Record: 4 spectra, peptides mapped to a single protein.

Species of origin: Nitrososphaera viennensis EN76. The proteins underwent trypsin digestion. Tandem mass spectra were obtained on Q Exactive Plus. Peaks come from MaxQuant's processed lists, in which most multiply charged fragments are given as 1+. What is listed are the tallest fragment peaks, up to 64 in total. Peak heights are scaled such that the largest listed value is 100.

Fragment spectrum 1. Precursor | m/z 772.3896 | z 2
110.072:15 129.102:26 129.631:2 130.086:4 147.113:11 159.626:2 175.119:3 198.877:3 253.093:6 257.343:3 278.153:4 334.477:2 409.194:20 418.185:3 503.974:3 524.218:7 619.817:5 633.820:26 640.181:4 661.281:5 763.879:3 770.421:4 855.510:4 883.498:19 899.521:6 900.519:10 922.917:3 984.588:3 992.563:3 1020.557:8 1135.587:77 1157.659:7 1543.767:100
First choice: GRVIENTLHDMMK
Confidence: confident, 99%
Peak identities:
110.072 → H immonium
129.102 → y(1)-H2O
130.086 → y(1)-NH3
147.113 → y(1)
253.093 → internal HD
278.153 → y(2)
409.194 → y(3)
524.218 → y(4)
633.820 → b(11) 2+
661.281 → y(5)
763.879 → prec-NH3 2+
770.421 → b(7)
855.510 → a(8)
883.498 → b(8)
992.563 → a(9)
1020.557 → b(9)
1135.587 → b(10)
1543.767 → prec

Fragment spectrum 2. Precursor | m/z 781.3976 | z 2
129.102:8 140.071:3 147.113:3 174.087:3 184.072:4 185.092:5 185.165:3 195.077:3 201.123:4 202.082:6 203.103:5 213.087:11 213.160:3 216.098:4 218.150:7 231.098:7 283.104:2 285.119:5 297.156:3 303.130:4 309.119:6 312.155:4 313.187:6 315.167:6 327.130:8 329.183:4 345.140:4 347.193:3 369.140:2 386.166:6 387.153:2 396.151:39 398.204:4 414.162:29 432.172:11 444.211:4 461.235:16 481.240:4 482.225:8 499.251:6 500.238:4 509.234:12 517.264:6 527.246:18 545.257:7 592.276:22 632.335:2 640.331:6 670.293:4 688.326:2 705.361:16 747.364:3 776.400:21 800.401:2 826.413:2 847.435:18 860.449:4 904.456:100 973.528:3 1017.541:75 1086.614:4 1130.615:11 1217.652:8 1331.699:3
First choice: ETNSLLGAAIMNEAK
Confidence: confident, 99%
Peak identities:
129.102 → y(1)-H2O
147.113 → y(1)
174.087 → internal NS-CO
184.072 → internal NS-H2O
201.123 → y(2)-NH3
202.082 → internal NS
203.103 → a(2)
213.087 → b(2)-H2O
216.098 → internal TN
218.150 → y(2)
231.098 → b(2)
285.119 → internal TNS-H2O
297.156 → internal NSL-H2O
303.130 → internal TNS
313.187 → internal LGAA
315.167 → internal NSL
327.130 → b(3)-H2O
329.183 → y(3)-H2O
345.140 → b(3)
347.193 → y(3)
414.162 → b(4)-H2O
432.172 → b(4)
444.211 → y(4)-NH3
461.235 → y(4)
517.264 → a(5)
527.246 → b(5)-H2O
545.257 → b(5)
592.276 → y(5)
640.331 → b(6)-H2O
688.326 → y(6)-NH3
705.361 → y(6)
776.400 → y(7)
847.435 → y(8)
904.456 → y(9)
1017.541 → y(10)
1130.615 → y(11)
1217.652 → y(12)
1331.699 → y(13)

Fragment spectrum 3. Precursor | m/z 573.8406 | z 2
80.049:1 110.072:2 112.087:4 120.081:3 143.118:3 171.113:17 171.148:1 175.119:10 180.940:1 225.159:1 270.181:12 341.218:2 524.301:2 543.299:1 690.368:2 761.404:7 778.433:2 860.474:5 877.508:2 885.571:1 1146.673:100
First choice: VAVVAFTQRR
Confidence: confident, 99%
Peak identities:
112.087 → R-NH3 immonium
120.081 → F immonium
143.118 → a(2)
171.113 → b(2)
175.119 → y(1)
270.181 → b(3)
341.218 → internal AVVA
524.301 → y(9) 2+
543.299 → y(4)-NH3
690.368 → y(5)-NH3
761.404 → y(6)-NH3
778.433 → y(6)
860.474 → y(7)-NH3
877.508 → y(7)
1146.673 → prec

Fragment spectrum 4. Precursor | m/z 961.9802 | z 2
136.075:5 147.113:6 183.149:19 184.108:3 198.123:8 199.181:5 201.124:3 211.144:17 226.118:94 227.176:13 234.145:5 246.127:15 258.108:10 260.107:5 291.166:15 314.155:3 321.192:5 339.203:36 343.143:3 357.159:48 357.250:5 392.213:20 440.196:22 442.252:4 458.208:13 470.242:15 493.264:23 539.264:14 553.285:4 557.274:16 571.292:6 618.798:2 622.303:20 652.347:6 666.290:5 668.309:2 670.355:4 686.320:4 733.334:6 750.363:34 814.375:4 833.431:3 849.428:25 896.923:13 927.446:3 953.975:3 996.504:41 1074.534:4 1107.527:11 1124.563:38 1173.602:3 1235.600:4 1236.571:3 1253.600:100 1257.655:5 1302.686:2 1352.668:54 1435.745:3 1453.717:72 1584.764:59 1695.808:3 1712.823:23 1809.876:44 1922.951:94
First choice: IPQMTVEQFVQETTGSK
Confidence: confident, 99%
Peak identities:
147.113 → y(1)
183.149 → a(2)
198.123 → internal PQ-CO
201.124 → internal TV
211.144 → b(2)
226.118 → internal PQ
234.145 → y(2)
258.108 → internal EQ
260.107 → internal QM
291.166 → y(3)
321.192 → b(3)-H2O
339.203 → b(3)
357.159 → internal PQM
392.213 → y(4)
458.208 → internal PQMT
470.242 → b(4)
493.264 → y(5)
553.285 → b(5)-H2O
557.274 → internal PQMTV
571.292 → b(5)
618.798 → y(11)-NH3 2+
622.303 → y(6)
652.347 → b(6)-H2O
670.355 → b(6)
686.320 → internal PQMTVE
733.334 → y(7)-NH3
750.363 → y(7)
849.428 → y(8)
896.923 → y(16)-NH3 2+
996.504 → y(9)
1074.534 → b(9)
1107.527 → y(10)-NH3
1124.563 → y(10)
1173.602 → b(10)
1235.600 → y(11)-H2O
1236.571 → y(11)-NH3
1253.600 → y(11)
1352.668 → y(12)
1453.717 → y(13)
1584.764 → y(14)
1695.808 → y(15)-NH3
1712.823 → y(15)
1809.876 → y(16)
1922.951 → prec

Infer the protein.
30S ribosomal protein S3ae (rps3ae, A0A060HH27).

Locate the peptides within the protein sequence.
GRVIENTLHDMMK (48-60), VAVVAFTQRR (127-136), IPQMTVEQFVQETTGSK (157-173), ETNSLLGAAIMNEAK (180-194).

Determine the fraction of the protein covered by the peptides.
Sequence coverage: 55/234 residues, 24%.